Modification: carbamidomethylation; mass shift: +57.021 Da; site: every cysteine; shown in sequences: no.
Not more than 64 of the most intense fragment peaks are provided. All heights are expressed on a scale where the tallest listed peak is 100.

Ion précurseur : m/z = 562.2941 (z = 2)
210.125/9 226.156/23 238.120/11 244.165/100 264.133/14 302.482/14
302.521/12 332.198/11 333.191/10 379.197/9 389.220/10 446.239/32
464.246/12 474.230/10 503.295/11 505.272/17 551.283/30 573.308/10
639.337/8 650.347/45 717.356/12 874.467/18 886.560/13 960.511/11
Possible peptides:
1. GGYT[Dehydrated]LVSGYPK: probable, 85%
Molecular formula: C53H78N12O15
Theoretical neutral mass: 1122.5710 Da
Matched intensity: 67%
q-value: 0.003
Protein's organism: Homo sapiens
Measured neutral mass: 1122.574 Da
Fragment annotation: 244.17 y2; 464.25 y4; 551.28 y5; 650.35 y6; 505.27 y9++; 474.23 b5; 573.31 b6; 717.36 b8; 226.16 y2-H2O; 389.22 y3-H2O; 446.24 y4-H2O

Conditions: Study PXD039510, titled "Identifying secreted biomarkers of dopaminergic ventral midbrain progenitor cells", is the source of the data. The sample was obtained from Homo sapiens. Sample conditions: method: label-free LC-MS/MS, Q Exactive HF-X. The proteins underwent trypsin digestion. Fragmentation = HCD.